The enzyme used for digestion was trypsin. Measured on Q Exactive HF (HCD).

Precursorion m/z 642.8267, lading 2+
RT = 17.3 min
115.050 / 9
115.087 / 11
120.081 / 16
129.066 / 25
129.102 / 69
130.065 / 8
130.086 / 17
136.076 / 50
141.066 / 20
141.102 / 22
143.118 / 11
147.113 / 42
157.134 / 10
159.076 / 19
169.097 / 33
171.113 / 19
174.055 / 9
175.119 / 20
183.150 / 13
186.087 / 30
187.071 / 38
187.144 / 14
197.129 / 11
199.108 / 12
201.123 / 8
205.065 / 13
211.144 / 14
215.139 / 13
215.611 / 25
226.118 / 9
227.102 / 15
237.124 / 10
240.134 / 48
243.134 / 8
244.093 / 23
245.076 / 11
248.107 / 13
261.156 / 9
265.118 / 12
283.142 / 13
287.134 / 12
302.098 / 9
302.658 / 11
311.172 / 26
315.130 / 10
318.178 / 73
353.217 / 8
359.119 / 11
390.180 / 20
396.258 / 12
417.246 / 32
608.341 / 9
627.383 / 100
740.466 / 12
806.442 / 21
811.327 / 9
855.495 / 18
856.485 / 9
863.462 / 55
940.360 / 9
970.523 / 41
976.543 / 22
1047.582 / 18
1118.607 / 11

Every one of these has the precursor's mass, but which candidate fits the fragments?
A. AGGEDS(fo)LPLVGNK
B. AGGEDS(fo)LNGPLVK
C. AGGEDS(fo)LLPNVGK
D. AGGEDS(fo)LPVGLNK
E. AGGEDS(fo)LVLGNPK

Option A, AGGEDS(fo)LPLVGNK. Match counts for b and y ions: 11 for A, 8 for B, 9 for C, 9 for D and 8 for E.

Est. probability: 90%
Peak annotations: 147.113 [y1], 261.156 [y2], 318.178 [y3], 417.246 [y4], 627.383 [y6], 740.466 [y7], 855.495 [y8], 970.523 [y9], 129.066 [b2], 186.087 [b3], 315.130 [b4], 129.102 [y1-H2O], 130.086 [y1-NH3], 287.134 [a4], 244.093 [internal-GGE], 302.098 [internal-GED], 359.119 [internal-GGED]